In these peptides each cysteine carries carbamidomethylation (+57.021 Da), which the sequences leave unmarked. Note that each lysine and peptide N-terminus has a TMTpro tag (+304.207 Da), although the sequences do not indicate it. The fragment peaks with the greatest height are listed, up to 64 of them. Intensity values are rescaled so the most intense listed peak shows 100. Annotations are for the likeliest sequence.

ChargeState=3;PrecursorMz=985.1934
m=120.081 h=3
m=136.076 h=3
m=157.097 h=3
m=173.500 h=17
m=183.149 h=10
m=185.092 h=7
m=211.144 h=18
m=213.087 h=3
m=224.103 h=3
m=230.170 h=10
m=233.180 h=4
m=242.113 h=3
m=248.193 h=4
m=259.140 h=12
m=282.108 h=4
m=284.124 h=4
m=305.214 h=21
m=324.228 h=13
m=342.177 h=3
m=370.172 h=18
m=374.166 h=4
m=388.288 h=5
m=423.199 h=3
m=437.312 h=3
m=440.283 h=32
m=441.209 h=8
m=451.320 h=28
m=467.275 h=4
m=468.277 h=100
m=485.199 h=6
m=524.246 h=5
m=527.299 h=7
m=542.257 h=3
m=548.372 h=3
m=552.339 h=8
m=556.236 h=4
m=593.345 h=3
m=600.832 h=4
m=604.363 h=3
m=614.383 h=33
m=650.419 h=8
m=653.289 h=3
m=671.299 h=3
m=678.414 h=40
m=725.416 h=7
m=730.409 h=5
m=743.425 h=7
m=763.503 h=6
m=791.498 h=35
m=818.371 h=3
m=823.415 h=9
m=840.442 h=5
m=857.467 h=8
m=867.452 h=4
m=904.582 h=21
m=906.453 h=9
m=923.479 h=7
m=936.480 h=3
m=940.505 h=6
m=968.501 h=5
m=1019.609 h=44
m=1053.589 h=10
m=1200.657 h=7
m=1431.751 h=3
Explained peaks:
451.320	y1 +K
614.383	y2 +Y
743.425	y3 +E
857.467	y4 +N
468.277	b1 +Y
678.414	b3 +PL
791.498	b4 +I
904.582	b5 +I
1019.609	b6 +D
725.416	y3-H2O
840.442	y4-NH3
940.505	y5-CH4SO
1053.589	y6-CH4SO
1200.657	y7-CH4SO
440.283	a1
650.419	a3
763.503	a4
157.097	internal-PS-CO
183.149	internal-PL-CO
185.092	internal-PS
211.144	internal-PL
213.087	internal-DP
224.103	internal-PSG-H2O
242.113	internal-PSG
324.228	internal-PLI
370.172	internal-PSGQ
437.312	internal-PLII
441.209	internal-PSGQA
542.257	internal-PSGQAT
552.339	internal-PLIID
120.081	F immonium
136.076	Y immonium
305.214	whole tag
Peptide call: YPLIIDPSGQATEFIM(+15.99)NEYK
Certainty: 90%
PTMs: oxidation on M16
Precursor mass error: +4.9 ppm
Cleavages seen: 9 of 19
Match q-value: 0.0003
Residues the ladder does not order: P2-L3, P7-M16

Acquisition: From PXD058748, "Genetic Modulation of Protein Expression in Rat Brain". The biological source of the sample is Rattus norvegicus. Recorded for this sample: material: whole brain. The peptides result from digestion with trypsin. The instrument was Orbitrap Fusion, and the fragmentation method was HCD.